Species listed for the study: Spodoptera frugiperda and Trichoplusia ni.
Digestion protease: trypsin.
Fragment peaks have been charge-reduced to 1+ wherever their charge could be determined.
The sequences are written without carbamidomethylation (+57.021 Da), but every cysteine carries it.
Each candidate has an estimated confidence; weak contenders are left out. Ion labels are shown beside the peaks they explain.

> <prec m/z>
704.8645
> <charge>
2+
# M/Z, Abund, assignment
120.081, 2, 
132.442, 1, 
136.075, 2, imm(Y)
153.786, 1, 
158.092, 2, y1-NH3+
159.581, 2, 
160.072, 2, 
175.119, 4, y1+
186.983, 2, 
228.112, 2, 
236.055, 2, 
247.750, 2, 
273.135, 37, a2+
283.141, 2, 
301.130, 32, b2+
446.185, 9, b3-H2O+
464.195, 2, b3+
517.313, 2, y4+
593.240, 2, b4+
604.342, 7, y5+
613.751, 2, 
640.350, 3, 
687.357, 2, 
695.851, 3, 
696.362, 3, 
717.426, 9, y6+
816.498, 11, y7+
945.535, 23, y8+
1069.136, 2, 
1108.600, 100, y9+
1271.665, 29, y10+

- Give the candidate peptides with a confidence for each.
  #1 HYYEVLSTQIR, firm

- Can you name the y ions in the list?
  y1, y4, y5, y6, y7, y8, y9 and y10.

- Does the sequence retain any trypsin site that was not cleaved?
  None were missed.